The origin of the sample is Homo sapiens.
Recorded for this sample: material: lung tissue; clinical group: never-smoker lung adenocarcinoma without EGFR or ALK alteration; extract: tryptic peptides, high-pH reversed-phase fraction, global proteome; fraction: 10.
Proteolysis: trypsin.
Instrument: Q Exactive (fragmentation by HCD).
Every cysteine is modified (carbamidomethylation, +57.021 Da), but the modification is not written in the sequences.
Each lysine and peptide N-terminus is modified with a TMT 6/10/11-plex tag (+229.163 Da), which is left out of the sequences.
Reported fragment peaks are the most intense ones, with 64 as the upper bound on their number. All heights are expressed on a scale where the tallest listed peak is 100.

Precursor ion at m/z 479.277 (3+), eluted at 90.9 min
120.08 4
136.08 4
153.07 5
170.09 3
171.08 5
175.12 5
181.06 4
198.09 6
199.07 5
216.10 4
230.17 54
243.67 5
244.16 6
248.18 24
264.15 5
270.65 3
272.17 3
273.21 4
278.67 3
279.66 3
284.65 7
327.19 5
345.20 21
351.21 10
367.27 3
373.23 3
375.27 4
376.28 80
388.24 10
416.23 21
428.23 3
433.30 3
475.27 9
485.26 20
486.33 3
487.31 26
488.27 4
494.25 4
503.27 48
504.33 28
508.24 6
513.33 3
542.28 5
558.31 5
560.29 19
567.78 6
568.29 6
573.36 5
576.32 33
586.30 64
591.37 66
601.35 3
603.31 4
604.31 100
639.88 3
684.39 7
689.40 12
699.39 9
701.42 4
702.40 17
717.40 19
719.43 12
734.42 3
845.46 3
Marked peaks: {"y1 +K": 376.28, "y2 +Q": 504.33, "y3 +S": 591.37, "y4 +Q": 719.43, "b1 +D": 345.20, "b2 +A": 416.23, "b3 +S": 503.27, "b4 +T": 604.31, "b5 +L": 717.40, "b6 +Q": 845.46, "y2-H2O": 486.33, "y2-NH3": 487.31, "y2-NH3++": 244.16, "y3-H2O": 573.36, "y4-H2O": 701.42, "y4-NH3": 702.40, "y4-H2O++": 351.21, "b3-H2O": 485.26, "b4-H2O": 586.30, "b5-H2O": 699.39, "a2": 388.24, "a3": 475.27, "a4": 576.32, "a5": 689.40, "int(QS-H2O)": 198.09, "int(QS)": 216.10, "tag ion": 230.17}
Best match: DASTLQSQK
ID confidence: almost certain
Elemental formula: C55[13C]8H108N14[15N]2O21; Theoretical neutral mass: 1434.8084 Da; Cleavages seen: 8 of 8; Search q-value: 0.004; Taxon: Homo sapiens; Neutral mass: 1434.809 Da; Order not fixed by the main ion series: none